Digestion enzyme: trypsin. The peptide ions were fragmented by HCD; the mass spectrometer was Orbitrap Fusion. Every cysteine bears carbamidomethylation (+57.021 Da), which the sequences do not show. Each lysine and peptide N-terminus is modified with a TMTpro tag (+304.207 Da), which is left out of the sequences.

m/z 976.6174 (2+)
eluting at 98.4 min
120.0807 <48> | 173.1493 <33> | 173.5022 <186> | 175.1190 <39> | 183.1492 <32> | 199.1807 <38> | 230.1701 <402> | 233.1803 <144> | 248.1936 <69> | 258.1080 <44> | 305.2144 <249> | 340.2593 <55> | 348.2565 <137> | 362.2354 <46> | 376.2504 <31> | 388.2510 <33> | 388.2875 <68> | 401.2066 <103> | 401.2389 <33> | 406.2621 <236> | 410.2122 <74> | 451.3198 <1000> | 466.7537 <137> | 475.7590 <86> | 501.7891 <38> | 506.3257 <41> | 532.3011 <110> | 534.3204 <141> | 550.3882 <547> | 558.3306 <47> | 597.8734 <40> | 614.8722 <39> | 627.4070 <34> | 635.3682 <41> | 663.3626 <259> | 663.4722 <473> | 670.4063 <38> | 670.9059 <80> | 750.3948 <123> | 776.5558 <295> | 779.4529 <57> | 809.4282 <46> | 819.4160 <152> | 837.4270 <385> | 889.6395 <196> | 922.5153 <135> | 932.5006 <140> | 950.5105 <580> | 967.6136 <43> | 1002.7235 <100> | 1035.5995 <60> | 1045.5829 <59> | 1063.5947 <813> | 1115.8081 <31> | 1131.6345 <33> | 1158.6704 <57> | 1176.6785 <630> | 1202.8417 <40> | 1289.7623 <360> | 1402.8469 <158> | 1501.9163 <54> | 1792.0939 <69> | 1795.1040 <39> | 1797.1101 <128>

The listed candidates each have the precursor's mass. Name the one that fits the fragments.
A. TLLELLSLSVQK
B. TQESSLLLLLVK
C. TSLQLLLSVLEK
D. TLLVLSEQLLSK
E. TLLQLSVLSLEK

B - TQESSLLLLLVK. Looking at matched b and y ions, we get 3 for A, 19 for B, 3 for C, 3 for D and 3 for E.

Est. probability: 0.99
Peak identities:
451.32 y1+
1063.59 b7+
1176.68 b8+
950.51 b6+
550.39 y2+
663.47 y3+
837.43 b5+
1289.76 b9+
776.56 y4+
663.36 b3+
305.21 cleaved tag
406.26 b1+
889.64 y5+
1402.85 b10+
819.42 b5-H2O+
534.32 b2+
932.50 b6-H2O+
922.52 a6+
750.39 b4+
1002.72 y6+
1035.60 a7+
1045.58 b7-H2O+
1158.67 b8-H2O+
340.26 int LLL
1501.92 b11+
809.43 a5+
258.11 int QE
967.61 precursor-H2O++
506.33 a2+
635.37 a3+
1202.84 y8+
401.24 int SSLL
1115.81 y7+